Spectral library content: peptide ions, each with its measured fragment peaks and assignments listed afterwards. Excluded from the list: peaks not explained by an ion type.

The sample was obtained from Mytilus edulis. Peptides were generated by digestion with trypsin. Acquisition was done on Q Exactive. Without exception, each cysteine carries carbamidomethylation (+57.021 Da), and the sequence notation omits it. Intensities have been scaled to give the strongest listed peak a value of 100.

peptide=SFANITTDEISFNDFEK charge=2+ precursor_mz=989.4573
147.112 7 y1
186.087 25 int(AN)
201.122 6 int(IS)
207.112 100 a2
235.107 76 b2
258.144 10 y2-H2O
306.143 36 b3
333.154 9 int(FAN)
377.145 7 int(FND)
403.161 6 b4-NH3
420.185 39 b4
423.222 32 y3
516.244 9 b5-NH3
533.269 20 b5
652.290 31 y5
799.358 35 y6
869.372 8 y7-NH3
886.392 75 y7
999.479 36 y8
1111.493 8 y9-NH3
1128.510 23 y9
1243.543 24 y10
1344.592 46 y11
1445.646 86 y12
Conf.: 0.99

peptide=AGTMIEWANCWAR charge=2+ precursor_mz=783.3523
159.091 10 imm W
175.118 19 y1
212.102 15 b3-H2O
230.112 26 b3
246.155 7 y2
343.142 13 b4-H2O
361.155 10 b4
585.270 8 b6-H2O
592.264 8 y4
706.307 24 y5
777.343 48 y6
963.422 75 y7
1074.456 9 y8-H2O
1092.465 100 y8
1205.552 47 y9
Conf.: 0.99